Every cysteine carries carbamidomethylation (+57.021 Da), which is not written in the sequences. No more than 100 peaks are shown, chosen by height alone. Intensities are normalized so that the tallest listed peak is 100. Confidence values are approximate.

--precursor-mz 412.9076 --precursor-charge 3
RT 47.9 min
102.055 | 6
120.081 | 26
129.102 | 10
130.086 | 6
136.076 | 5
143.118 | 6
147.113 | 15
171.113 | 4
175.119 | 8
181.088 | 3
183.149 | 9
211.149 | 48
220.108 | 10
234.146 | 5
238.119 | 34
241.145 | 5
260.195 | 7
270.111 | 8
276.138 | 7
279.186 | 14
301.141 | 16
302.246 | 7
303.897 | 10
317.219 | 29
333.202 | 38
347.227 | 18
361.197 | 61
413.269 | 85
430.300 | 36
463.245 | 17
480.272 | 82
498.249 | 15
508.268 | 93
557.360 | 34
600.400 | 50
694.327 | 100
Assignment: RGFFEGLLGLK
Confidence: very high
Monoisotopic mass: 1235.7026 Da; Precursor error: -1.3 ppm; Explained intensity: 61%; Bond coverage: 8 of 10; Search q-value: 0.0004
Peaks accounted for: 147.113 (y1 +K); 260.195 (y2 +L); 317.219 (y3 +G); 430.300 (y4 +L); 600.400 (y6 +GL); 361.197 (b3 +RGF); 508.268 (b4 +F); 694.327 (b6 +EG); 129.102 (y1-H2O); 130.086 (y1-NH3); 333.202 (a3); 480.272 (a4); 143.118 (internal GL-CO); 171.113 (internal GL); 102.055 (imm. E); 120.081 (imm. F)

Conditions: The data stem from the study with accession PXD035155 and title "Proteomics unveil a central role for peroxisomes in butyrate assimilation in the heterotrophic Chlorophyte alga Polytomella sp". Taxonomy: Polytomella sp. SAG 198.80. Sample details: strain: SAG 198.80; material: cells; medium: HAP medium with acetate (1 gC/L); time: exponential growth phase. The digesting enzyme was trypsin. MS used: Q Exactive HF.